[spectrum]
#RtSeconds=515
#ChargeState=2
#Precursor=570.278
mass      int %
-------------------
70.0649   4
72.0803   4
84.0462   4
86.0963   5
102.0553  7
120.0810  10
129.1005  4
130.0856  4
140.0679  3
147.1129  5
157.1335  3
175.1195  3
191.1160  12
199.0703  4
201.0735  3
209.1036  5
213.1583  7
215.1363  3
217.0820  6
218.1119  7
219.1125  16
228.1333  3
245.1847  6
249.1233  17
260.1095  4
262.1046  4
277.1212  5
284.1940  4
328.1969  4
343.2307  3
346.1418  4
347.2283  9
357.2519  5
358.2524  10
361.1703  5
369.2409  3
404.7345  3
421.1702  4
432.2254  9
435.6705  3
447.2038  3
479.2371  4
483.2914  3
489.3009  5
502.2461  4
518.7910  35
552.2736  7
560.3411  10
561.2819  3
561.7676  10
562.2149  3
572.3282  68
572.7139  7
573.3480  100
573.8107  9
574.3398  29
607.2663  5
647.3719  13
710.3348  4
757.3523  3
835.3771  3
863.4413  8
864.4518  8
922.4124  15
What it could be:
#1 EFSESAAATVK (99%)
Mods: none; Explained intensity: 24%; Bond coverage: 6 of 10; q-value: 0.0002; Source protein: Phosphoglycerate kinase (pgk, G4SVX2); Position in protein: 267-277; Protein's organism: Methylotuvimicrobium alcaliphilum; Order not shown by the fragments: E1-F2, S3-E4, T9-V10
Labelled peaks: y(1) = 147.1129, y(3) = 347.2283, y(5) = 489.3009, y(6) = 560.3411, y(7) = 647.3719, y(9) = 863.4413, y(9)^2 = 432.2254, b(2) = 277.1212, y(1)-H2O = 129.1005, y(1)-NH3 = 130.0856, b(3)-H2O = 346.1418, b(5)-H2O = 562.2149, a(1) = 102.0553, a(2) = 249.1233, p-H2O^2 = 561.2819, p-NH3^2 = 561.7676, immonium V = 72.0803, immonium F = 120.0810, y(9) isotope = 864.4518

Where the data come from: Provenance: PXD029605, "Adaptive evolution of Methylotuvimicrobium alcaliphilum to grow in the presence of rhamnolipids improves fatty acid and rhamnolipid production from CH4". The sample under study is from Methylotuvimicrobium alcaliphilum 20Z. Experimental condition: material: cells; medium: Pi medium with methane. The peptides result from digestion with trypsin. The mass spectrometer was 6550 iFunnel Q-TOF LC/MS.